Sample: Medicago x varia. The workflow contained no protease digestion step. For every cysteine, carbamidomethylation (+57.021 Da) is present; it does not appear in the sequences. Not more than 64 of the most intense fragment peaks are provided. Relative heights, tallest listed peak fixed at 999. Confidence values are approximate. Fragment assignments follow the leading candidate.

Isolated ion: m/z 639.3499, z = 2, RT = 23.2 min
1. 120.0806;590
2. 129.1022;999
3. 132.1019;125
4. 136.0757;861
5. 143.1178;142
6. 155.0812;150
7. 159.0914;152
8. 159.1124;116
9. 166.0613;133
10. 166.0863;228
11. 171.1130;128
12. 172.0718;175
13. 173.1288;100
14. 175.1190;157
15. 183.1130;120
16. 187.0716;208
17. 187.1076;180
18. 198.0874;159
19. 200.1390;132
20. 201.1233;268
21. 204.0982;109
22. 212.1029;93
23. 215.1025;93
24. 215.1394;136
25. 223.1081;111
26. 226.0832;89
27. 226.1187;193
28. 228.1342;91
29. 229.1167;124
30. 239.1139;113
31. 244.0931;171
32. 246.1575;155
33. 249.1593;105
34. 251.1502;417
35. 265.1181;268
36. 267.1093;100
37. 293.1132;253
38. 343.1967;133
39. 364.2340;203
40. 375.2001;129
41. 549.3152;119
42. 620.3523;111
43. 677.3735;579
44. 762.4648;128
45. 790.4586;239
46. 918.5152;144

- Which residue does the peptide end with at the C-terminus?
  A, that is, alanine.

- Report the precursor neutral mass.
  Result 1276.685 Da; calc: (m/z − 1.00728) × 2.

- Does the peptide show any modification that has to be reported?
  None to report.

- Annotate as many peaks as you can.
  - 204.0982: y2
- 251.1502: b2
- 364.2340: b3
- 549.3152: b5
- 620.3523: b6
- 677.3735: b7
- 790.4586: b8
- 918.5152: b9
- 187.0716: y2-17
- 244.0931: y3-17
- 762.4648: a8

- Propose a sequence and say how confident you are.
  IHIGQAGIQVGNA
Est. probability: 0.99